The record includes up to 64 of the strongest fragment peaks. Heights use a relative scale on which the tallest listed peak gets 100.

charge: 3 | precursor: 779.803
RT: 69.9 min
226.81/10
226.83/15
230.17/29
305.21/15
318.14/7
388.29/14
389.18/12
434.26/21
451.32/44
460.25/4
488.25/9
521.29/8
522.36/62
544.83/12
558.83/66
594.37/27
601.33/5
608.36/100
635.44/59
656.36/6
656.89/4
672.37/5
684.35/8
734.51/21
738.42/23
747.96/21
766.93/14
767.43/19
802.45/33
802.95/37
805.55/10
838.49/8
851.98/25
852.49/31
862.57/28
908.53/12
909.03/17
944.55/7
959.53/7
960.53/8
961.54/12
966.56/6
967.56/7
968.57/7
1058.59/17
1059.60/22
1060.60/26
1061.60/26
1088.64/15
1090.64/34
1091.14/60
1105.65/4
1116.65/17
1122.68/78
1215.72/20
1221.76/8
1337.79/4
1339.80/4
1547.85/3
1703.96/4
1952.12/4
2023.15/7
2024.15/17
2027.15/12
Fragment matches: 451.32 is y1, 522.36 is y2, 635.44 is y3, 734.51 is y4, 805.55 is y5, 862.57 is y6, 1122.68 is y8, 1221.76 is y9, 434.26 is b1, 521.29 is b2, 684.35 is b3, 1116.65 is b4, 558.83 is b4 2+, 1215.72 is b5, 608.36 is b5 2+, 656.89 is b6 2+, 738.42 is b7 2+, 766.93 is b8 2+, 802.45 is b9 2+, 851.98 is b10 2+, 908.53 is b11 2+, 1105.65 is y8-NH3, 656.36 is a3, 318.14 is internal PYG, 389.18 is internal PYGA, 488.25 is internal PYGAV, 601.33 is internal PYGAVL, 305.21 is tag ion, 767.43 is b8 2+ M+1, 802.95 is b9 2+ M+1, 852.49 is b10 2+ M+1, 909.03 is b11 2+ M+1
Matches:
1. (tmtpro)-ESYK(tmtpro)VPYGAVLAK(tmtpro) (very strong, 99%)
PTMs: a TMTpro tag on the N-terminus, a TMTpro tag on K4 and a TMTpro tag on K13; Formula: C91[13C]21H180N18[15N]6O28; Monoisotopic mass: 2336.3926 Da; Share of listed intensity explained: 65%; Cleavages seen: 12 of 12; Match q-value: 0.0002; Measured neutral mass: 2336.387 Da; Residues the ladder does not order: none

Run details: Enzymatic digestion was performed using trypsin. Instrument used: Orbitrap Fusion Lumos.